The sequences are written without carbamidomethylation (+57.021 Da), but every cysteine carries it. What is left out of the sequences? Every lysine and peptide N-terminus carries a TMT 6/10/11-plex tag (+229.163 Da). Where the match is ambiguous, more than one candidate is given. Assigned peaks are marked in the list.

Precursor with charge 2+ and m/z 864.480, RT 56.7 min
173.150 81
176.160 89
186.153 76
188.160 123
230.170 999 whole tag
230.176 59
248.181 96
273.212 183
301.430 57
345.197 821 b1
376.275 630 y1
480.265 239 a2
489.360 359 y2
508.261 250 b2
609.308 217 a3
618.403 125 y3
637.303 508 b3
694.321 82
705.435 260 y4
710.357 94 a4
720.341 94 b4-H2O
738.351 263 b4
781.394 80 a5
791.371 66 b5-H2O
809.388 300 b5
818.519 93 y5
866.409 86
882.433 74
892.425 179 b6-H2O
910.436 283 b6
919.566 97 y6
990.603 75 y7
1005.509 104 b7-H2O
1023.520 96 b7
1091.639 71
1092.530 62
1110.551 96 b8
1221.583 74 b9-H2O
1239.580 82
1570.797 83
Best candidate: DYETATLSEIK (99%)
Calculated monoisotopic mass: 1726.9395 Da
Backbone bonds with an ion: 10 of 10
Taxon: Mus musculus
Observed mass: 1726.945 Da
Residues whose order the peaks leave open: none

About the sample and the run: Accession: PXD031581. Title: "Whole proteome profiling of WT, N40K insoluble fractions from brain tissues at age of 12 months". Sampled organism(s): Mus musculus. Sample details: run type: fraction series; material: hippocampus; time: 12 months of age; extract: RIPA-insoluble fraction (8 M urea, 2% SDS); tmt mix: wild type and N40K transgenic; fraction: 32. Protein digestion was performed with trypsin. Peptides were fragmented with HCD and the spectra were recorded on Q Exactive HF.